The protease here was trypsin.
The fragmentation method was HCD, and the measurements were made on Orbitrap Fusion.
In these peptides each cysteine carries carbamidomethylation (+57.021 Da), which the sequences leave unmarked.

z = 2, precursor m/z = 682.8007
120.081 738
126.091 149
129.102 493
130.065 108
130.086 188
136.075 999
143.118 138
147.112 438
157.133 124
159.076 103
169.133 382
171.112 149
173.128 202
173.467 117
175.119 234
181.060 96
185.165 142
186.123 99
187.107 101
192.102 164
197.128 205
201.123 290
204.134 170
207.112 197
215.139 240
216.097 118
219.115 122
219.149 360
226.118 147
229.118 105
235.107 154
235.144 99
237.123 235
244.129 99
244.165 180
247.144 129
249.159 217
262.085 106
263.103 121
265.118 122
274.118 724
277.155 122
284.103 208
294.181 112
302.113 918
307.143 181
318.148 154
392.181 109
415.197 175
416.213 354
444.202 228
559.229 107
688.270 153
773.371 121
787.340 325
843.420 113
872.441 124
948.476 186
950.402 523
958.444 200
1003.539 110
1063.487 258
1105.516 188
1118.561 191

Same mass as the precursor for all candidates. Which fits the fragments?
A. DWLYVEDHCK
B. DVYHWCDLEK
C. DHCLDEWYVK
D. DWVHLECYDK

A. b and y ions matched to peaks: 10 for A, 1 for B, 1 for C and 3 for D.

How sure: confident, 99%
Matched peaks:
| m/z | ion |
|---|---|
| 129.102 | y1-H2O+ |
| 130.086 | y1-NH3+ |
| 136.075 | Imm-Y |
| 147.112 | y1+ |
| 274.118 | a2+ |
| 284.103 | b2-H2O+ |
| 302.113 | b2+ |
| 307.143 | y2+ |
| 392.181 | internal-YVE |
| 415.197 | b3+ |
| 444.202 | y3+ |
| 559.229 | y4+ |
| 688.270 | y5+ |
| 787.340 | y6+ |
| 950.402 | y7+ |
| 1063.487 | y8+ |